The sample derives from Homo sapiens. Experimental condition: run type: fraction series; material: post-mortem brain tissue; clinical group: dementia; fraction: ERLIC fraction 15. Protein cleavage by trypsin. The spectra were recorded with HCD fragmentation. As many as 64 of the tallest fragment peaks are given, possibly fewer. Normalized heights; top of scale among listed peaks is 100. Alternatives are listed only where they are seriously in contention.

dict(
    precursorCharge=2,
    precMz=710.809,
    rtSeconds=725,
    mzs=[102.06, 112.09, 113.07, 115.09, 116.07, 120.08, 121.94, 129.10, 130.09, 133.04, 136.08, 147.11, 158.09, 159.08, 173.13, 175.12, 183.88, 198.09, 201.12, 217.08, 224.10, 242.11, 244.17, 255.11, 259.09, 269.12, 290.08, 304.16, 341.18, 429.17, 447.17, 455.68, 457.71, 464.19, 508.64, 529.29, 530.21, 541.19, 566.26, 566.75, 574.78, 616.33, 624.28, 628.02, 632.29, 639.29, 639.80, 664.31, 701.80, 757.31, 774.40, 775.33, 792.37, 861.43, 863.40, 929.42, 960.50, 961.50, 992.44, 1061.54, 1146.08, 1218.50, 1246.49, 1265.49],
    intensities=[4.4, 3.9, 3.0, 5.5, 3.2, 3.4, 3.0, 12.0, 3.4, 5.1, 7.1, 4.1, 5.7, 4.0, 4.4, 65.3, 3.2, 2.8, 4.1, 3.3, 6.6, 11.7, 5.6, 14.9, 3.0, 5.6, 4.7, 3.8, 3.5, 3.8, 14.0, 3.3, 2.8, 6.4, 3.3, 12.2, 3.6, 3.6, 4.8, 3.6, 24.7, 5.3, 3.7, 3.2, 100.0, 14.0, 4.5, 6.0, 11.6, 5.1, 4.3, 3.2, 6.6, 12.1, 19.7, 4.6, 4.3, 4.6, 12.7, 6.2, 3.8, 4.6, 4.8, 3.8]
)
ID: (+42.01)-DDREAQSIC(+57.02)ER (almost certain)
Chemical formula: C54H89N19O24S
Calculated mass: 1419.6049 Da
Explained intensity: 61%
Precursor neutral mass: 1419.603 Da
What each peak is: [(175.12, "y1"), (304.16, "y2"), (464.19, "y3"), (664.31, "y5"), (792.37, "y6"), (863.40, "y7"), (992.44, "y8"), (574.78, "y9²⁺"), (632.29, "y10²⁺"), (429.17, "b3"), (757.31, "b6"), (1246.49, "b10"), (158.09, "y1-NH3"), (447.17, "y3-NH3"), (775.33, "y6-NH3"), (566.26, "y9-NH3²⁺"), (541.19, "b4-NH3"), (1218.50, "a10"), (701.80, "parent-H2O²⁺"), (173.13, "internal-SI-CO"), (201.12, "internal-SI"), (290.08, "internal-C(+57.02)E"), (102.06, "imm E"), (112.09, "imm R-NH3"), (133.04, "imm C(cam)")]